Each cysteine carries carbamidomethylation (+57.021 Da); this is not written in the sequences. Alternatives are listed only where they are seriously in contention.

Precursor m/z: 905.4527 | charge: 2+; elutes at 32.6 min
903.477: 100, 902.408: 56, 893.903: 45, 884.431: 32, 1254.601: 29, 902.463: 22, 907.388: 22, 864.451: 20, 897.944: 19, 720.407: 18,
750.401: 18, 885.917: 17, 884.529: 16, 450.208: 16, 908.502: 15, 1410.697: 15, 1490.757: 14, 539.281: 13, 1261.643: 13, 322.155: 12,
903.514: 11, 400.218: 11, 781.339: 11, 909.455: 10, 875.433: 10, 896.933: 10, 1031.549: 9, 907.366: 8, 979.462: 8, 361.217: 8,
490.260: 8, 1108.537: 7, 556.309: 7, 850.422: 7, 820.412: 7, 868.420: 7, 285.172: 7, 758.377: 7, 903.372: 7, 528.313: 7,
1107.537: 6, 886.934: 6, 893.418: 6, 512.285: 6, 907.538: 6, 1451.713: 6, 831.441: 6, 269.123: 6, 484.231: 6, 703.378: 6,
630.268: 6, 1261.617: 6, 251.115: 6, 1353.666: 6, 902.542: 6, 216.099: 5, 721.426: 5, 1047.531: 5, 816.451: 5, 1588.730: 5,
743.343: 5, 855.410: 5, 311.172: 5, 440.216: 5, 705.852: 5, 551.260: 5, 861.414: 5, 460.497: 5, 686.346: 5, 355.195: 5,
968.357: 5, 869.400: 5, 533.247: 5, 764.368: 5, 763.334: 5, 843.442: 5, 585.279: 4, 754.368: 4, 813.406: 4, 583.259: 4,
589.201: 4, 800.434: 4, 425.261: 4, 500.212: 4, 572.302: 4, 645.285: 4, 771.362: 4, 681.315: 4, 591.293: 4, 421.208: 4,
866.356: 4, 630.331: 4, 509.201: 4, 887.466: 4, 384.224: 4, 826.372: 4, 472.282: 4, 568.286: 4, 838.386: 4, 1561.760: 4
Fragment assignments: y3 +LHR at 425.26 | y6 +PNN at 750.40 | y7 +N at 864.45 | y8 +D at 979.46 | y9 +Q at 1107.54 | y10 +F at 1254.60 | y11 +V at 1353.67 | y12 +G at 1410.70 | y12^2 at 705.85 | b4 at 400.22 | b6 +GV at 556.31 | b7 +F at 703.38 | b8 +Q at 831.44 | y15-NH3^2 at 861.41 | b3-H2O at 269.12 | b5-NH3 at 440.22 | b6-NH3 at 539.28 | b7-NH3 at 686.35 | a6 at 528.31 | precursor-NH3^2 at 896.93 | y9+i at 1108.54
Sequences that fit: {"ATNIGVFQDNPNNLHR": 0.99}
Molecular formula: C77H120N26O25
Monoisotopic mass: 1808.8918 Da
Precursor error: -0.5 ppm
Backbone bonds with an ion: 8 of 15
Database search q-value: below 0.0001
Observed mass: 1808.891 Da
Residues whose order the peaks leave open: A1-I4, P11-N13, L14-R16

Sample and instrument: The analysed material came from Arabidopsis thaliana. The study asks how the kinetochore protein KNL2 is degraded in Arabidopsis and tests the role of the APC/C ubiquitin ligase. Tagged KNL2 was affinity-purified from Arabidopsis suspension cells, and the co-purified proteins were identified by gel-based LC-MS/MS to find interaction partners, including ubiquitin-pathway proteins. The proteins underwent trypsin digestion. Instrument = maXis.